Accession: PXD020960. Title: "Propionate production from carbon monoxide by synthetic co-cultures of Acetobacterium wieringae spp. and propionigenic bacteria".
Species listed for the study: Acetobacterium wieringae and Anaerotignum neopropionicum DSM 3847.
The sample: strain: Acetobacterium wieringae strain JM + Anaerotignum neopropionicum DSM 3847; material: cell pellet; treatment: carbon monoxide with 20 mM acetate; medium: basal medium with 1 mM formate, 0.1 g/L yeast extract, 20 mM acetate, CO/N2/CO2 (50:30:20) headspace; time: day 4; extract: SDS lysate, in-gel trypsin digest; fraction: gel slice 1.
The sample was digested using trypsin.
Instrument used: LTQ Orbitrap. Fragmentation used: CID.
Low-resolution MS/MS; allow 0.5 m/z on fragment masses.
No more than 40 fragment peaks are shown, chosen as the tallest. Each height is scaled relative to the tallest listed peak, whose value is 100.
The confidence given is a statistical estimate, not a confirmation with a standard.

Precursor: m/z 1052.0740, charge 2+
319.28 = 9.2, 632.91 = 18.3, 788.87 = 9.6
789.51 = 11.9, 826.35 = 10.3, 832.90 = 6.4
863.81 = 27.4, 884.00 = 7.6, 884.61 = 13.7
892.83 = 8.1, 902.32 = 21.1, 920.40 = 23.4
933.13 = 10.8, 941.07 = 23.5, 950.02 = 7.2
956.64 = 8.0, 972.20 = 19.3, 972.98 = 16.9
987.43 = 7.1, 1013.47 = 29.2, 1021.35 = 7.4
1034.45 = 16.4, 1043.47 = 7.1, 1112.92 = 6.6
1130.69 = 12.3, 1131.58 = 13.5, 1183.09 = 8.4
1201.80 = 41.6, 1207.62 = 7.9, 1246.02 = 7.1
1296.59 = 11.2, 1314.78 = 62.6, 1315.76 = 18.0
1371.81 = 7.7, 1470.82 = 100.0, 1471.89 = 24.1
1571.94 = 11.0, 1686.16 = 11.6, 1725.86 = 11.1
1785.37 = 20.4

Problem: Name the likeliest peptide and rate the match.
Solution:
1. TYLPLRDLGTALGVTNVNW - near certain

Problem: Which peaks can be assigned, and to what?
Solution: y2+ at 319.28, y7+ at 789.51, y16++ at 863.81, b17-H2O++ at 884.00, y8+ at 902.32, y17++ at 920.40, b18++ at 950.02, y9-NH3+ at 956.64, b10+ at 1130.69, y11+ at 1131.58, b11+ at 1201.80, b12-H2O+ at 1296.59, b12+ at 1314.78, b12+ isotope at 1315.76, b13+ at 1371.81, b14+ at 1470.82, b14+ isotope at 1471.89, b15+ at 1571.94, b16+ at 1686.16, y16+ at 1725.86

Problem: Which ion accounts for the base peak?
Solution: m/z: 1470.82 | Ion: b14+ | Description: the first 14 residues (TYLPLRDLGTALGV), charge 1+

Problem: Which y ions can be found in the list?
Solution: y2, y7, y8, y11, y16 and y17.

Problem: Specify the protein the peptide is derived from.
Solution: Copper amine oxidase-like N-terminal domain-containing protein (CLNEO_01590, A0A136WHZ4, Anaerotignum neopropionicum), residues 774 to 792.